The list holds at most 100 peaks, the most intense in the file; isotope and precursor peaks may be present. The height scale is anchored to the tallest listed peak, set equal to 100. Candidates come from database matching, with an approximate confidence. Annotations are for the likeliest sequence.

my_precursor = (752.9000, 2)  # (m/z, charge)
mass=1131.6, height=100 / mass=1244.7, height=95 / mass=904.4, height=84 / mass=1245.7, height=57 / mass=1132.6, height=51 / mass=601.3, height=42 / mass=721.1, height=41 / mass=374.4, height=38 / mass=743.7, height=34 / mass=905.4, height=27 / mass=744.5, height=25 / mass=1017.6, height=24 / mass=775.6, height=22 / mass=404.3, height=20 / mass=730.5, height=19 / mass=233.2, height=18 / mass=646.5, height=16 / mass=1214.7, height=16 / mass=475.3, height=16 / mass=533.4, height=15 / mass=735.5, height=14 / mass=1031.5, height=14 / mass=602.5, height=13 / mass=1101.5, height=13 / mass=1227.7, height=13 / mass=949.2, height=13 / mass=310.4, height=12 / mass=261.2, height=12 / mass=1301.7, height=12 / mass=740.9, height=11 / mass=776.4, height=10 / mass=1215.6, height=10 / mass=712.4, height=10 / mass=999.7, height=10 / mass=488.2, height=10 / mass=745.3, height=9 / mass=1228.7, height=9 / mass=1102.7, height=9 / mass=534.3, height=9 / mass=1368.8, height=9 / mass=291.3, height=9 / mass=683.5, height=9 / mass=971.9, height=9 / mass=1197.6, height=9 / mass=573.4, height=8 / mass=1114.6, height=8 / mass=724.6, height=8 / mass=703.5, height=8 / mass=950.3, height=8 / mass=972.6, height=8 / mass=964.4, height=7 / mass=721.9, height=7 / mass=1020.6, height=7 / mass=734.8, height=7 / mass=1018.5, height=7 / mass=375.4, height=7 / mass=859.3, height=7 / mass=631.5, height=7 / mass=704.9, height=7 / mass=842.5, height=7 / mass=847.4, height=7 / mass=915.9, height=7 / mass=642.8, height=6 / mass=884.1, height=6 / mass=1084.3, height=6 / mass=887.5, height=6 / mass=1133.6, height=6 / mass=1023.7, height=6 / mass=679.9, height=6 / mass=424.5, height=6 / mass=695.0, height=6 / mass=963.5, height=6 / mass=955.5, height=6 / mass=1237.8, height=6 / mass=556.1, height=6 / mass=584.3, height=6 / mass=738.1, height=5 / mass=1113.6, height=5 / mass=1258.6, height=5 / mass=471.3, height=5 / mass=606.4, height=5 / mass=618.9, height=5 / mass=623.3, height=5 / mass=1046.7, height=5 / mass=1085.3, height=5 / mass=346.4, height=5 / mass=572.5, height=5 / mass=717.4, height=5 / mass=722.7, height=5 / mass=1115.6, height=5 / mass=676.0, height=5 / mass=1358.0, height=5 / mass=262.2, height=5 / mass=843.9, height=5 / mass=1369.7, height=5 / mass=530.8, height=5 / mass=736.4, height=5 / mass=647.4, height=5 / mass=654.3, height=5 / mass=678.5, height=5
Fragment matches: 233.2 is a2 | 261.2 is b2 | 291.3 is y3 | 346.4 is a3 | 374.4 is b3 | 375.4 is b3 M+1 | 404.3 is y4 | 471.3 is b4-NH3 | 488.2 is b4 | 533.4 is y5 | 573.4 is a5 | 584.3 is b5-NH3 | 601.3 is b5 | 602.5 is b5 M+1 | 646.5 is y6 | 647.4 is y6 M+1 | 712.4 is b6-H2O | 730.5 is b6 | 743.7 is precursor-H2O^2 | 775.6 is y7 | 842.5 is b7-NH3 | 859.3 is b7 | 887.5 is y8-NH3 | 904.4 is y8 | 905.4 is y8 M+1 | 955.5 is b8-NH3 | 972.6 is b8 | 1017.6 is y9 | 1018.5 is y9 M+1 | 1101.5 is b9 | 1102.7 is b9 M+1 | 1113.6 is y10-H2O | 1114.6 is y10-NH3 | 1115.6 is y10-NH3 M+1 | 1131.6 is y10 | 1132.6 is y10 M+1 | 1197.6 is b10-NH3 | 1214.7 is b10 | 1215.6 is b10 M+1 | 1227.7 is y11-NH3 | 1228.7 is y11-NH3 M+1 | 1244.7 is y11 | 1245.7 is y11 M+1 | 1301.7 is b11 | 1358.0 is y12
Best candidate: M(+15.99)IINLEELELSGK
Reliability: 99%
Other candidates: none found
Elemental formula: C65H113N15O23S
Precursor mass error: +0.0 ppm
Intensity explained: 67%

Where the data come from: Species in the dataset: Bathymodiolus thermophilus and Bathymodiolus azoricus. Sample conditions: material: gill tissue. Digestion: trypsin. Fragment masses are of low resolution, good to about 0.5 m/z.